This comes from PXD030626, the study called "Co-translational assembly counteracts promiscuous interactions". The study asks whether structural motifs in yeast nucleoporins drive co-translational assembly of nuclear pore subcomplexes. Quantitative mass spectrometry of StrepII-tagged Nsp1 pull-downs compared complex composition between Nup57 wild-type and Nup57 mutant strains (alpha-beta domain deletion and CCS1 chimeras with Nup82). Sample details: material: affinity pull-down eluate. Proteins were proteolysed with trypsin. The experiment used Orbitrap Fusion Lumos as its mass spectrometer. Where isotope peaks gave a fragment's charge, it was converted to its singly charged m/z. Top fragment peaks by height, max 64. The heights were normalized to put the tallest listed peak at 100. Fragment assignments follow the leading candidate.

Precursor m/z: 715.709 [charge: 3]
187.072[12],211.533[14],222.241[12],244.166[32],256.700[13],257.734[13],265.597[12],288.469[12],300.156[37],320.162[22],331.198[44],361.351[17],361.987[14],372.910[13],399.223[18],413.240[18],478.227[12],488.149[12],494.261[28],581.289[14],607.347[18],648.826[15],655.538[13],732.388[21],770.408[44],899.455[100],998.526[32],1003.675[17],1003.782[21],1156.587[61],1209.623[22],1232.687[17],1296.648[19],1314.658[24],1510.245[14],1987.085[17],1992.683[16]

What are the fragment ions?
244.17 [y2 +PK], 331.20 [y3 +S], 494.26 [y4 +Y], 607.35 [y5 +L], 770.41 [y6 +Y], 899.46 [y7 +E], 998.53 [y8 +V], 1156.59 [y10 +GT], 1314.66 [y12 +SA], 300.16 [b3 +LGE], 413.24 [b4 +L], 732.39 [b7 +VGY], 1209.62 [y11-H2O], 1296.65 [y12-H2O], 648.83 [y12-H2O++], 187.07 [internal GE], 320.16 [internal VGY], 399.22 [internal GELV]

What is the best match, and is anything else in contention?
LGELVGYVSAGTVEYLYSPK
Certainty: almost certain
Could also be: none found

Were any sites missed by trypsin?
No site was missed.

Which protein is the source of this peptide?
Acetyl-CoA carboxylase, mitochondrial (HFA1, P32874), residues 428 to 447.

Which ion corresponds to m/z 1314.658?
For m/z 1314.658, the assignment is y12: the last 12 residues (SAGTVEYLYSPK), charge 1+.